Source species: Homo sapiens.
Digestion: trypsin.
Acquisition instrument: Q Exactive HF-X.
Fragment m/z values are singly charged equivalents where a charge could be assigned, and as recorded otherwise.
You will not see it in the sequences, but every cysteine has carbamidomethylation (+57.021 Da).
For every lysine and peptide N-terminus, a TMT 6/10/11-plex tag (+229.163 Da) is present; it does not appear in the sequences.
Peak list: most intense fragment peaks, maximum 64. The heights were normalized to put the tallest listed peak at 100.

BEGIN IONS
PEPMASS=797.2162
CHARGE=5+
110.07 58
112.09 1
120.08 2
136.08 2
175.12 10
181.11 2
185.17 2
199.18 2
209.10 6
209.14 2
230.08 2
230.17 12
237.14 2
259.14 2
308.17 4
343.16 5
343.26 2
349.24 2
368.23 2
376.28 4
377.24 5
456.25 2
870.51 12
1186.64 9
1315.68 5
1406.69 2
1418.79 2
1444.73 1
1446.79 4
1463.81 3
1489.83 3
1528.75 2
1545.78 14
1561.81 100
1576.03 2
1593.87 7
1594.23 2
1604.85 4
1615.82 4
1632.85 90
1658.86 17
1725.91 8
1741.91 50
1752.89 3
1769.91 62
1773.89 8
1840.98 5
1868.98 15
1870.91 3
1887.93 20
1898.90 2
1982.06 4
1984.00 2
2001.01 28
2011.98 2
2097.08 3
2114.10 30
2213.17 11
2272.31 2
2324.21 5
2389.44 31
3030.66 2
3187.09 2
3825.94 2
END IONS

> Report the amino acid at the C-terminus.
Arginine, symbol R.

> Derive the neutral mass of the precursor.
3981.045 Da, i.e. (m/z − 1.00728) × 5.

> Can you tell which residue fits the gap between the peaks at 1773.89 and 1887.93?
The separation is 114.04, consistent with asparagine (N) at residue mass 114.04.

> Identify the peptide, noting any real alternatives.
KGEREEMQDAHVILNDITEECRPPSSLITR (very strong)

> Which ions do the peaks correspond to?
ion	m/z
imm(H)	110.07
imm(R-NH3)	112.09
y1	175.12
internal AH-CO	181.11
internal AH	209.10
internal HV-CO	209.14
internal ND	230.08
cleaved tag	230.17
internal HV	237.14
y2-NH3	259.14
internal AHV	308.17
internal LND	343.16
internal ILND	456.25
y8	870.51
y10	1186.64
y11	1315.68
a8	1418.79
y12	1444.73
b8	1446.79
y13-NH3	1528.75
y13	1545.78
b9	1561.81
a10	1604.85
b10-NH3	1615.82
b10	1632.85
y14	1658.86
a11	1741.91
b11-NH3	1752.89
b11	1769.91
y15	1773.89
a12	1840.98
b12	1868.98
y16-NH3	1870.91
y16	1887.93
b13	1982.06
y17-NH3	1984.00
y17	2001.01
y18-NH3	2097.08
y18	2114.10
y19	2213.17
b16	2324.21

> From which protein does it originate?
Integrin-linked kinase-associated serine/threonine phosphatase 2C (ILKAP, Q9H0C8), residues 115 to 144.